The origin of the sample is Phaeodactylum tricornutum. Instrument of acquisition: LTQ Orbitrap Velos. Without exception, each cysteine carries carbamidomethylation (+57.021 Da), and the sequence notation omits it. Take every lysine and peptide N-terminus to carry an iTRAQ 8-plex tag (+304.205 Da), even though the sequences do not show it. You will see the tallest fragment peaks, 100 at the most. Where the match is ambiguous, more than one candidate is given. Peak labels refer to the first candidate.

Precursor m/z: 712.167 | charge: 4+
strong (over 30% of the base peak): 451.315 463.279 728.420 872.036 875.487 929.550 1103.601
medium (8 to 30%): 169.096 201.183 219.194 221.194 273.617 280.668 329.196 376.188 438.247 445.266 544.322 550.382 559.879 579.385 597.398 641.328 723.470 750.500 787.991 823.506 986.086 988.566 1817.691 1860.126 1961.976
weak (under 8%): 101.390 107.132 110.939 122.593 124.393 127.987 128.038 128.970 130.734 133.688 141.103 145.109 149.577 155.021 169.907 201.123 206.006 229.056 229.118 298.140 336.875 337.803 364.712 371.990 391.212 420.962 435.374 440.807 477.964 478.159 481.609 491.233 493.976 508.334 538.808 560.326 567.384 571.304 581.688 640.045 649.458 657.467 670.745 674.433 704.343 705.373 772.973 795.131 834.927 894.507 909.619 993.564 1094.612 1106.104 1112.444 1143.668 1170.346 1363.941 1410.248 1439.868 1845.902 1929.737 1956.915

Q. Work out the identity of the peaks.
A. 872.036 (y(13)++), 728.420 (b(5)), 463.279 (b(2)), 875.487 (b(6)), 451.315 (y(1)), 1103.601 (b(8)), 929.550 (y(14)++), 550.382 (y(2)), 787.991 (y(11)++), 641.328 (internal PPAFLD), 723.470 (y(10)++), 823.506 (y(12)++), 376.188 (internal FLD), 750.500 (y(4)), 988.566 (b(7)), 986.086 (y(15)++), 169.096 (internal AP), 559.879 (y(7)++), 445.266 (b(2)-H2O), 141.103 (internal AP-CO), 581.688 (y(13)+++), 560.326 (b(3)), 1143.668 (y(18)++), 795.131 (y(19)+++), 229.118 (internal LD), 649.458 (y(3)), 201.123 (internal VT), 298.140 (internal PAE)

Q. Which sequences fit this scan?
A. SAPPAFLDPAEVLDRIVTVVK
Confidence: high, 99%

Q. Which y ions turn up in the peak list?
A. y1, y2, y3, y4, y7, y10, y11, y12, y13, y14, y15, y18 and y19.

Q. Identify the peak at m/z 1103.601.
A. Assignment for m/z 1103.601: b(8), i.e. the first 8 residues (SAPPAFLD), charge 1+.